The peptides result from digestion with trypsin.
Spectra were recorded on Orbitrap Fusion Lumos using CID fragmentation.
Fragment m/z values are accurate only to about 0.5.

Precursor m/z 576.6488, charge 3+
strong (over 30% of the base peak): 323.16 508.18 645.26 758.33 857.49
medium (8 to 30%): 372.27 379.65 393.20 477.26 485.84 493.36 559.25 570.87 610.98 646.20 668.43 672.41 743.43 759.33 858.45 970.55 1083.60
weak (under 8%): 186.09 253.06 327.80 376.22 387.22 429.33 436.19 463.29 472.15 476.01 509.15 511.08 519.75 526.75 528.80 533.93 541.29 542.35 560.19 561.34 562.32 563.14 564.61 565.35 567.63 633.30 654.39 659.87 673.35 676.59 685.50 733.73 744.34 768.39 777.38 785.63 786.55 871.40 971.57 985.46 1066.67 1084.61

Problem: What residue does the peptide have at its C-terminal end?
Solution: R = arginine.

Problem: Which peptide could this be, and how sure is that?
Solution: (+229.16)-ELSLANLIHDMSR
Match confidence: secure

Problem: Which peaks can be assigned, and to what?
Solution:
645.26 → y5+
857.49 → b6+
758.33 → y6+
323.16 → y5++
508.18 → y4+
485.84 → b7++
672.41 → b4+
970.55 → b7+
743.43 → b5+
570.87 → precursor-H2O+++
1083.60 → b8+
668.43 → b10++
393.20 → y3+
646.20 → y5+ iso1
372.27 → b5++
610.98 → b9++
379.65 → y6++
858.45 → b6+ iso1
493.36 → y8++
559.25 → b3+
477.26 → b7-H2O++ or b7-NH3++
759.33 → y6+ iso1
429.33 → b6++
436.19 → y7++
971.57 → b7+ iso1
528.80 → y9++
871.40 → y7+
673.35 → b4+ iso1
985.46 → y8+
541.29 → b3-H2O+
744.34 → b5+ iso1
1084.61 → b8+ iso1
777.38 → b12++
654.39 → b4-H2O+
509.15 → y4+ iso1
560.19 → b3+ iso1
685.50 → y12++

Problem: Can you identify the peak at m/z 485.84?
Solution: The peak at m/z 485.84 belongs to b7++, i.e. the first 7 residues (ELSLANL), charge 2+.